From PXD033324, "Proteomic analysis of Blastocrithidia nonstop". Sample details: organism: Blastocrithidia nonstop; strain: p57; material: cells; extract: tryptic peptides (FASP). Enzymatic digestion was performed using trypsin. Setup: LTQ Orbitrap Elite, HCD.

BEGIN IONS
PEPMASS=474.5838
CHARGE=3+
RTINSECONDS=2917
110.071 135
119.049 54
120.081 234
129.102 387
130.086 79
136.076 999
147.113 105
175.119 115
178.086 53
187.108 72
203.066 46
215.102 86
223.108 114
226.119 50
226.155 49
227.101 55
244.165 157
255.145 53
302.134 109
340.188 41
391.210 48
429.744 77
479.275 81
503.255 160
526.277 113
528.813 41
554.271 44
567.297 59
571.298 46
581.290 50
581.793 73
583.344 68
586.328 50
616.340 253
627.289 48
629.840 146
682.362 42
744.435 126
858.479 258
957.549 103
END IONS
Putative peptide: YSDVVNKLEQAR
Chance of being right: 99%
Mods: none
Share of listed intensity explained: 58%
Backbone bonds with an ion: 9 of 11
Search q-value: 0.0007
Neutral mass: 1420.730 Da
Residues whose order the peaks leave open: E9-A11
What each peak is:
y1 +R	175.119
y4 +EQA	503.255
y5 +L	616.340
y6 +K	744.435
y7 +N	858.479
y7++	429.744
y8 +V	957.549
y8++	479.275
y9++ +V	528.813
y10++ +D	586.328
y11++ +S	629.840
a2	223.108
internal DV-CO	187.108
internal SD	203.066
internal DV	215.102
internal SDV	302.134
imm(Y)	136.076